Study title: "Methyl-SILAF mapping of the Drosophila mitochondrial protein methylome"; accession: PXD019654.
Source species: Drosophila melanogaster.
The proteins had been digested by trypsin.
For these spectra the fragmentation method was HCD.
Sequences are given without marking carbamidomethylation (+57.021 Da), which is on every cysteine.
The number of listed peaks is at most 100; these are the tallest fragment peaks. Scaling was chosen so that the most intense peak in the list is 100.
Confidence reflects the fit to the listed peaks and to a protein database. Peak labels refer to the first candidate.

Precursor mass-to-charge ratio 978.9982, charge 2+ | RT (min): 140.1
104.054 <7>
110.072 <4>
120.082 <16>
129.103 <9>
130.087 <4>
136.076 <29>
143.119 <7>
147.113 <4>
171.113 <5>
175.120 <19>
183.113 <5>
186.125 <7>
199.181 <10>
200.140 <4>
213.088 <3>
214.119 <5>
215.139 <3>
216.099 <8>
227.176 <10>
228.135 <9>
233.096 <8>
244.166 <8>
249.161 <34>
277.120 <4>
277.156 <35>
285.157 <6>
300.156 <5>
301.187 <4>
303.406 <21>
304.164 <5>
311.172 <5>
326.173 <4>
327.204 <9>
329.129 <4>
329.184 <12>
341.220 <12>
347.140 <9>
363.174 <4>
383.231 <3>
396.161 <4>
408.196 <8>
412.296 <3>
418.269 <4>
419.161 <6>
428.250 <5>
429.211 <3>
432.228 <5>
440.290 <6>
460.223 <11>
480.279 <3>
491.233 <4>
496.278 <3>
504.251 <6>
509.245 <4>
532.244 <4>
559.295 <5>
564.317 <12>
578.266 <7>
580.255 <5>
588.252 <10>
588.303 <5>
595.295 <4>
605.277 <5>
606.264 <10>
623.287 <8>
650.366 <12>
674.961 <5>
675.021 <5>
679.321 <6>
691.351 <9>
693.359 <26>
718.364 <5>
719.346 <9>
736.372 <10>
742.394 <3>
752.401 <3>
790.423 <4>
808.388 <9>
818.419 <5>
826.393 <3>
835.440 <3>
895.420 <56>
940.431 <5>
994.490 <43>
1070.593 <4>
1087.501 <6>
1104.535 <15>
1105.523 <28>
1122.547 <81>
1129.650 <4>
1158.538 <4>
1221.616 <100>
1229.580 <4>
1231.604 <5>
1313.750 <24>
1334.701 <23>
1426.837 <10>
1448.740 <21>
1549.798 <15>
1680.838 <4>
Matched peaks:
104.054  immonium M
120.082  immonium F
136.076  immonium Y
175.120  y1
200.140  int. NL-CO
216.099  int. TN
228.135  int. NL
233.096  int. MT
249.161  a2
277.120  int. EF
277.156  b2
304.164  y2
311.172  int. TNL-H2O
327.204  int. NLV
329.129  int. MTN-H2O
329.184  int. TNL
341.220  int. LVQ
347.140  int. MTN
396.161  int. YMT
408.196  b3
428.250  int. TNLV
440.290  int. LVQV
460.223  int. MTNL
491.233  b4-H2O
509.245  b4
564.317  y4
595.295  a5
605.277  b5-H2O
606.264  b5-NH3
623.287  b5
693.359  y5
718.364  b6-H2O
719.346  b6-NH3
736.372  b6
808.388  y6
818.419  b7-NH3
835.440  b7
895.420  y7
994.490  y8
1104.535  y9-H2O
1105.523  y9-NH3
1122.547  y9
1221.616  y10
1334.701  y11
1448.740  y12
1549.798  y13
1680.838  y14
Sequence: LYMTNLVQVSDEFLER, 99%
Mods: none
Chemical formula: C87H137N21O28S
Matched intensity: 71%
Bonds covered: 13 of 15
From protein: Probable cytochrome P450 12e1, mitochondrial (Cyp12e1, Q9VGZ0)
Location: 162-177
Protein's organism: Drosophila melanogaster
Observed mass: 1955.982 Da